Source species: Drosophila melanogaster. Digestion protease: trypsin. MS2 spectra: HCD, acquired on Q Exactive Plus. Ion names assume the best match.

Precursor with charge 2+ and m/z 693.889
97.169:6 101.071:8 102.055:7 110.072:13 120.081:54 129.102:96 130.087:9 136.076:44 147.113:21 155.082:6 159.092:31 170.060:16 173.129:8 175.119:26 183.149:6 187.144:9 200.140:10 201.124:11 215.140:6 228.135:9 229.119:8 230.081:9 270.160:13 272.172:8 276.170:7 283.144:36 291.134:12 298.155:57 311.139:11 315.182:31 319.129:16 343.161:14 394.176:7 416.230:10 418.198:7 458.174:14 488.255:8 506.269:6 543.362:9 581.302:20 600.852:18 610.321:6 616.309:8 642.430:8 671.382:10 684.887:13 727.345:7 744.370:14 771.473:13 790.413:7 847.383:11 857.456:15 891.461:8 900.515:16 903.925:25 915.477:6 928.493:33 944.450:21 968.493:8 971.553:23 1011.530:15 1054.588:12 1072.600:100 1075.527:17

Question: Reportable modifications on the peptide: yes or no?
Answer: No modification to report.

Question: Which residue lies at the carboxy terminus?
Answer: R (arginine).

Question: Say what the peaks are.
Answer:
175.119 y1 +R
543.362 y5
642.430 y6 +V
771.473 y7 +E
900.515 y8 +E
971.553 y9 +A
1072.600 y10 +T
600.852 y11(2+) +K
315.182 b2 +WK
416.230 b3 +T
616.309 b5 +AE
1054.588 y10-18
298.155 b2-17
727.345 b6-18
968.493 b9-18
684.887 precursor-18(2+)
102.055 immonium E
159.092 immonium W

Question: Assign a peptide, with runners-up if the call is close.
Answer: WKTAEEVAALIR
Est. probability: 99%

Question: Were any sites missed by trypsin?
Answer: Missed after K2; count 1.

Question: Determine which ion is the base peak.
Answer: The peak at m/z 1072.600 is assigned to y10, which represents the last 10 residues (TAEEVAALIR), charge 1+.